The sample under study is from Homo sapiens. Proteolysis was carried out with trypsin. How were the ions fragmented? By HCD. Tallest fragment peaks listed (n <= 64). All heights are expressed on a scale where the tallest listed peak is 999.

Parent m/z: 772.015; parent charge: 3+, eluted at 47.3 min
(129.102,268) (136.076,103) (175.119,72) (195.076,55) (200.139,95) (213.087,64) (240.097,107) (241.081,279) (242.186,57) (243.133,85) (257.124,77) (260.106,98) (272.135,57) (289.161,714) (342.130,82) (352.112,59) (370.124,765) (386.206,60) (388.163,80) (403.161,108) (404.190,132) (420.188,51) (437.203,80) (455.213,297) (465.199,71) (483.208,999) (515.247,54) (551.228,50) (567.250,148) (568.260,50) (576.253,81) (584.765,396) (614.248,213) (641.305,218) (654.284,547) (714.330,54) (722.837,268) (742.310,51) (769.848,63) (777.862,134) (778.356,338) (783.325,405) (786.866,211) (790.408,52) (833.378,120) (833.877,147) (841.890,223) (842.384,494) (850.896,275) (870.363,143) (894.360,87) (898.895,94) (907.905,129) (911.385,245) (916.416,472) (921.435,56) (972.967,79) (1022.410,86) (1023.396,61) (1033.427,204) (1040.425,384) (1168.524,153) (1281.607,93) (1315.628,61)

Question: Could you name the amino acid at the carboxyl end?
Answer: That is arginine (R).

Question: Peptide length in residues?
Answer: A total of 18 residues.

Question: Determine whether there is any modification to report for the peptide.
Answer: Yes. Reportable: cyclisation to pyroglutamate on the N-terminus.

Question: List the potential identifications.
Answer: [Gln->pyro-Glu]-QEELMQQYLKEQESYDNR
Probability: 0.99

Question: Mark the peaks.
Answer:
175.119 y1
289.161 y2
404.190 y3
567.250 y4
654.284 y5
783.325 y6
911.385 y7
1040.425 y8
1168.524 y9
584.765 y9^2+
1281.607 y10
641.305 y10^2+
722.837 y11^2+
786.866 y12^2+
850.896 y13^2+
916.416 y14^2+
972.967 y15^2+
241.081 b2
370.124 b3
483.208 b4
614.248 b5
742.310 b6
870.363 b7
1033.427 b8
272.135 y2-NH3
894.360 y7-NH3
1022.410 y8-H2O
1023.396 y8-NH3
576.253 y9-NH3^2+
714.330 y11-NH3^2+
777.862 y12-H2O^2+
778.356 y12-NH3^2+
841.890 y13-H2O^2+
842.384 y13-NH3^2+
907.905 y14-NH3^2+
352.112 b3-H2O
465.199 b4-H2O
213.087 a2
342.130 a3
455.213 a4
242.186 internal-LK
243.133 internal-EL
257.124 internal-QQ
260.106 internal-MQ
386.206 internal-KEQ
388.163 internal-MQQ
420.188 internal-QQY
515.247 internal-KEQE
551.228 internal-MQQY
136.076 imm(Y)